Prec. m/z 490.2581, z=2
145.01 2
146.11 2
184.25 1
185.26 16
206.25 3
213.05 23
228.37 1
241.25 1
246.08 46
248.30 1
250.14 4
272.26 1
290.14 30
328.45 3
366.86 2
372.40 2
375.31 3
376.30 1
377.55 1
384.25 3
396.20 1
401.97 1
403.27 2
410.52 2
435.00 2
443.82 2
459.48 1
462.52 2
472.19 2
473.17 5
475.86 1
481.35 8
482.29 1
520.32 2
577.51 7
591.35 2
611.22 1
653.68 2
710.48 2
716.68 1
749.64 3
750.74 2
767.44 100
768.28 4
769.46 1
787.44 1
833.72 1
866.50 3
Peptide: IVW[+3.9949]DSEVK (fairly high)
PTMs: oxidation to kynurenine on W3; Chemical formula: C44H70N10O15; Precursor mass error: -0.6 ppm; Cleavages seen: 4 of 7; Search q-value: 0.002; Species: Arabidopsis thaliana; Measured neutral mass: 978.502 Da; Stretches of unproven order: W3-D4, S5-E6, V7-K8
Fragment annotation:
y6 767.44
y2 246.08
b2 213.05
a2 185.26
prec-H2O^2 481.35
y6 isotope 768.28
y6^2 384.25
y7 866.50
y4 462.52

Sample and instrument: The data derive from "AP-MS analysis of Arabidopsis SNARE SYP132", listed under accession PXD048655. Source organism: Arabidopsis thaliana. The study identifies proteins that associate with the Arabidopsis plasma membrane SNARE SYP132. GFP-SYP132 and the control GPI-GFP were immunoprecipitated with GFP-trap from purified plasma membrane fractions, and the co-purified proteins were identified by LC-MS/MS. Sample details: material: plasma membrane fraction, GFP-trap co-immunoprecipitate. Proteins were cut into peptides with trypsin. The peptide ions were fragmented by CID; the mass spectrometer was LTQ Orbitrap Elite. The fragment scans are low resolution (about ±0.5 m/z).